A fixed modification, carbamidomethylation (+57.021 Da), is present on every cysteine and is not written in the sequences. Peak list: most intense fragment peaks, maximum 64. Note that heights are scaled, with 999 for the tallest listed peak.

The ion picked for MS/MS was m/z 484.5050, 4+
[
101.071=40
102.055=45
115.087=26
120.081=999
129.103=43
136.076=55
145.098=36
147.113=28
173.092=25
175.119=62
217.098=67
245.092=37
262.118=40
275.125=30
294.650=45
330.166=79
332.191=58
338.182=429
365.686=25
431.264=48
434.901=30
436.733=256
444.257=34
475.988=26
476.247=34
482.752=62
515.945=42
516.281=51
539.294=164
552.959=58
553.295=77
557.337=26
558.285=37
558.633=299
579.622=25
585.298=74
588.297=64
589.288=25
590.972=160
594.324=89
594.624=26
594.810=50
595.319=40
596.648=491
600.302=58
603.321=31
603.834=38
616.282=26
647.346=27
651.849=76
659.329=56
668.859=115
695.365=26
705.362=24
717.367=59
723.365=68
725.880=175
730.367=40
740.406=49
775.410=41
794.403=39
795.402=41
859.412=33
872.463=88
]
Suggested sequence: FNQRSPQLQNLRDYR
Confidence: firm
Formula: C83H131N29O25 | Matched intensity: 57% | Measured neutral mass: 1933.991 Da | Order not shown by the fragments: Q9-D13
Peak identities: y1 +R at 175.119; y2 +Y at 338.182; y7^2 at 482.752; y8^2 +L at 539.294; y9^2 +Q at 603.321; y10^2 +P at 651.849; y10^3 at 434.901; y11^2 +S at 695.365; y12^3 +R at 515.945; y13^3 +Q at 558.633; y14^3 +N at 596.648; b2 +FN at 262.118; b6 at 730.367; b6^2 at 365.686; y5-NH3 at 705.362; y9-H2O^2 at 594.324; y9-NH3^2 at 594.810; b2-NH3 at 245.092; b5-NH3 at 616.282; immonium Q at 101.071; immonium F at 120.081; immonium Y at 136.076; y12^3 M+1 at 516.281
Further peaks fit a co-eluting peptide: HHLAEAAEYVGQK (3+, m/z 484.91): y1 at 147.113; b2 at 275.125; y3 at 332.191; y4 at 431.264; b6 at 659.329; y6 at 723.365; y7 at 794.403; b8 at 859.412

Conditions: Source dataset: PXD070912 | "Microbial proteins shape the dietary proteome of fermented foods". Sample details: material: tempeh; extract: SDS lysate, S-Trap tryptic peptides. Digestion was done with trypsin. The fragmentation method was HCD, and the measurements were made on Orbitrap Exploris 480.